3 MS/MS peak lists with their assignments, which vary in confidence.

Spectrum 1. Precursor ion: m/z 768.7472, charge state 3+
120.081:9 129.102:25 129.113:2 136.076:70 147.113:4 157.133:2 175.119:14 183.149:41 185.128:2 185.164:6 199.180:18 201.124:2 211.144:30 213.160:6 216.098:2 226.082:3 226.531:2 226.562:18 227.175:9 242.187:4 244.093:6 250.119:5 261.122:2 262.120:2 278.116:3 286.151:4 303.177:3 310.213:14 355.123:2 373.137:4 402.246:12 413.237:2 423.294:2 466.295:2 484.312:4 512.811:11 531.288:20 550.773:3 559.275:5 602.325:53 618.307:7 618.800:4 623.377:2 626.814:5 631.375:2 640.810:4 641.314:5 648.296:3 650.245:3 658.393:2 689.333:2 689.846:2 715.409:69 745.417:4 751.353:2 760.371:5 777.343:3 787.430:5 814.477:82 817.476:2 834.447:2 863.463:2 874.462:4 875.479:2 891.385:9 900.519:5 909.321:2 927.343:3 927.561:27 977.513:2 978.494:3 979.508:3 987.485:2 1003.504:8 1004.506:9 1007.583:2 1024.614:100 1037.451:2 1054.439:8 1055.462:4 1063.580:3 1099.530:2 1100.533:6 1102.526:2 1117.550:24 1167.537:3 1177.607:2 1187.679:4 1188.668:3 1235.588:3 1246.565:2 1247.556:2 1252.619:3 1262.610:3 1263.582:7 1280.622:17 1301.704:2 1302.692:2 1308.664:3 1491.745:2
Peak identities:
120.081 immonium F
129.113 immonium R
136.076 immonium Y
157.133 IA-CO internal
175.119 y1
183.149 PI-CO internal
185.128 IA internal
185.164 IV-CO internal
199.180 a2
211.144 PI internal
213.160 IV internal
216.098 NE-CO internal
226.082 NE-H2O internal
227.175 b2
242.187 LK internal
244.093 NE internal
250.119 NY-CO internal
261.122 YP internal
262.120 FN internal
278.116 NY internal
286.151 y2-NH3
303.177 y2
310.213 PIV internal
355.123 NEE-H2O internal
373.137 NEE internal
402.246 y3
413.237 VIAE internal
423.294 PIVI internal
484.312 b4
512.811 y9++
531.288 y4
559.275 b9++
602.325 y5
623.377 PIVIAE internal
631.375 b5
640.810 b10++
641.314 b10++ M+1
689.333 b11++
715.409 y6
745.417 b6
814.477 y7
874.462 b7
927.561 y8
1003.504 b8
1004.506 b8 M+1
1007.583 y9-NH3
1024.614 y9
1099.530 b9-H2O
1100.533 b9-NH3
1117.550 b9
1187.679 y10
1252.619 a10
1262.610 b10-H2O
1263.582 b10-NH3
1280.622 b10
Leading candidate: ILKEFNEENYPIVIAEVQR, firm, 99%
Mass error: +1.6 ppm; Matched intensity: 81%; Neutral mass: 2303.220 Da
Probably mixed in: QTMNYLEAGIELR (2+, m/z 769.39): y7 787.430, y8 900.519, y9 1063.580, y11 1308.664

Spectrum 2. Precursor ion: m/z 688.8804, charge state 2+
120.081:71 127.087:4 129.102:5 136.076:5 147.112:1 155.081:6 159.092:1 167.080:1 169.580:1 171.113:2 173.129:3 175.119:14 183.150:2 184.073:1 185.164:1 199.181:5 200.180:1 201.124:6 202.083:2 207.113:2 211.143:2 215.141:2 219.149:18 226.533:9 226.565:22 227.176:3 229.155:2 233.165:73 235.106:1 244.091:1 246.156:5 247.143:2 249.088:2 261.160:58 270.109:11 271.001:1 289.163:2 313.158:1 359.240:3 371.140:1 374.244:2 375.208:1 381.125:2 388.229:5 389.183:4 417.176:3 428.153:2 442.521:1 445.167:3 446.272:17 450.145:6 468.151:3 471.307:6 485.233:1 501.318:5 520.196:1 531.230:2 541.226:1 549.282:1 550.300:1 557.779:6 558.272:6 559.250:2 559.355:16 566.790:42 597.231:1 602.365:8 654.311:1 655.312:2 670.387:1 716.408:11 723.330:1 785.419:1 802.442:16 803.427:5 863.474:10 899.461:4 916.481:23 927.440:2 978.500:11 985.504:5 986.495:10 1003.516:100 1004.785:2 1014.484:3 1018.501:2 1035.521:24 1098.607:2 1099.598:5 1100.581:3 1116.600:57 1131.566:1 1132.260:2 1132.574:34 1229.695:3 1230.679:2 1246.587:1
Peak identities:
120.081 immonium F
173.129 IS-CO internal
175.119 y1
184.073 SN-H2O internal
199.181 LI-CO internal
201.124 IS internal
202.083 SN internal
227.176 LI internal
233.165 a2
244.091 NE internal
246.156 y2
261.160 b2
359.240 y3
374.244 b3
445.167 SNNE internal
446.272 y4
559.355 y5
670.387 y6-H2O
785.419 y7-NH3
802.442 y7
899.461 y8-NH3
916.481 y8
985.504 y9-H2O
986.495 y9-NH3
1003.516 y9
1116.600 y10
1229.695 y11
Leading candidate: FLISNNEISLAR, tentative, 50%; FLISNNELSLAR, tentative, 50%
Neutral mass: 1375.746 Da

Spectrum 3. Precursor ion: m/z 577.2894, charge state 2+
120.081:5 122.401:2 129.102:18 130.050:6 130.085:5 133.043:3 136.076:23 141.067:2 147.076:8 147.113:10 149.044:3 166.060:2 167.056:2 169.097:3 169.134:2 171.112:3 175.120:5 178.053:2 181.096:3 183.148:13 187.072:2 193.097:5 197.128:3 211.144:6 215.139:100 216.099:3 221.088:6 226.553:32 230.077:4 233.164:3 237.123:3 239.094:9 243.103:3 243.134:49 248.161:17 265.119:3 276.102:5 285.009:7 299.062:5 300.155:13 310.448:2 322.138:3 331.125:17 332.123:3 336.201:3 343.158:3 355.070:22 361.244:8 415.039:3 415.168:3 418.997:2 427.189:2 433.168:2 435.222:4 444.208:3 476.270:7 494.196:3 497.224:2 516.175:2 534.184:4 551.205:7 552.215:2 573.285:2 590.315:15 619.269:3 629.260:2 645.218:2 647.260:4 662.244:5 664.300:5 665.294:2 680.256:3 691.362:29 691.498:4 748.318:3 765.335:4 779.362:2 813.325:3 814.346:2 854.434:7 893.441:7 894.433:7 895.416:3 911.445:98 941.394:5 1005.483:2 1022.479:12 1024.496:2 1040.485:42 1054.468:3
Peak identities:
129.102 y1-H2O
130.085 y1-NH3
136.076 immonium Y
147.113 y1
187.072 EG internal
215.139 a2
216.099 TN internal
230.077 ND internal
237.123 YT-CO internal
243.134 b2
248.161 y2
265.119 YT internal
300.155 b3
322.138 GYT internal
331.125 TND internal
343.158 NDI internal
361.244 y3
444.208 TNDI internal
476.270 y4
573.285 y5-NH3
590.315 y5
691.362 y6
893.441 y8-H2O
911.445 y8
1022.479 y9-H2O
1040.485 y9
Leading candidate: IEGYTNDITK, firm, 99%
Mass error: -1.8 ppm; Matched intensity: 63%; Neutral mass: 1152.564 Da

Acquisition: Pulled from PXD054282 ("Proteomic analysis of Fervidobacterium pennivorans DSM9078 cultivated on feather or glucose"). The material is from Fervidobacterium pennivorans DSM 9078. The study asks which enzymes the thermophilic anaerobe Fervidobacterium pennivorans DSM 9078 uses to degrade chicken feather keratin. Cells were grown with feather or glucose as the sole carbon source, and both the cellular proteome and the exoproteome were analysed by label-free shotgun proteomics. Experimental condition: strain: DSM 9078; genome: CP003260. The protease used was trypsin. Which instrument? Orbitrap Exploris 480.